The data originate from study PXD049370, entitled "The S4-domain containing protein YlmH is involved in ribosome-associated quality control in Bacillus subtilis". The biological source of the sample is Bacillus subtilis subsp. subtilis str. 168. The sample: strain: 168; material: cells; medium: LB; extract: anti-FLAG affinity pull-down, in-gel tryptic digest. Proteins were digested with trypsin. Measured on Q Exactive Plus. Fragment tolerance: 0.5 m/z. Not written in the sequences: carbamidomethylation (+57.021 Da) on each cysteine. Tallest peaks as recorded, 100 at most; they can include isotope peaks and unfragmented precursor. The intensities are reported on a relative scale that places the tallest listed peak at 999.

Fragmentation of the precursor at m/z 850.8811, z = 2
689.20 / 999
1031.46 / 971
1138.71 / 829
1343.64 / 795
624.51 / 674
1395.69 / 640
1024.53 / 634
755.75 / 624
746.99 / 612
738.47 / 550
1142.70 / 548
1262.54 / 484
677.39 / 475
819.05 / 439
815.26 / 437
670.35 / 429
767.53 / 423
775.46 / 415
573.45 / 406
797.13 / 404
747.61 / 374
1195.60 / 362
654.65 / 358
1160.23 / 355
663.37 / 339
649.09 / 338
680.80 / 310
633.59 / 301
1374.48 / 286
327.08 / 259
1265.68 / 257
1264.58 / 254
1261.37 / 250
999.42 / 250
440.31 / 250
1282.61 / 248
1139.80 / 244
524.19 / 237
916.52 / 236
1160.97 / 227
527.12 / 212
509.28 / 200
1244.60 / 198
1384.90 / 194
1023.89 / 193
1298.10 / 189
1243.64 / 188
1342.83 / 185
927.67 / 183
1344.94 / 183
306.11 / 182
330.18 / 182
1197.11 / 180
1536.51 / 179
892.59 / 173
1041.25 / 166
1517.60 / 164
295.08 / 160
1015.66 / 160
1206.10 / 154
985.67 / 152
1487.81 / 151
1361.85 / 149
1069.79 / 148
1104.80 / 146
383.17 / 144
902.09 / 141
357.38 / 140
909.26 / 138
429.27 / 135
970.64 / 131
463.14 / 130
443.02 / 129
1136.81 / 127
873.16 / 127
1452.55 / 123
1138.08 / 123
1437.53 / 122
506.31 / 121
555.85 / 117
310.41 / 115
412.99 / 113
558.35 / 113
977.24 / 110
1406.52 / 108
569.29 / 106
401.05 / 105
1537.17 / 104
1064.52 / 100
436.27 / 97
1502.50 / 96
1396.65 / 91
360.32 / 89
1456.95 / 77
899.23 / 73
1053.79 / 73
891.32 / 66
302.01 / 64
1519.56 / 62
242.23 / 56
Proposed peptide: NVLIEM(ox)HGNNGSIDGD - 99%
Modifications: oxidation on M6 | Elemental formula: C68H109N21O28S | Monoisotopic mass: 1699.7472 Da | Precursor mass error: +0.3 ppm | Matched intensity: 20% | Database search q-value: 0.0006 | From protein: DNA topoisomerase 4 subunit A (parC, Q45066) | Protein positions: 99-114 | Peptide ends: one end was not made by the enzyme | Order not shown by the fragments: N1-V2, M6-N9, D14-D16
Fragment ions: 306.11 -> y3, 440.31 -> b4, 506.31 -> y5, 569.29 -> b5, 677.39 -> y7, 1024.53 -> b9, 1138.71 -> b10, 1139.80 -> b10 M+1, 1195.60 -> b11, 1264.58 -> b12-18, 1265.68 -> b12-17, 1282.61 -> b12, 1374.48 -> y13, 1395.69 -> b13, 1396.65 -> b13 M+1, 1487.81 -> y14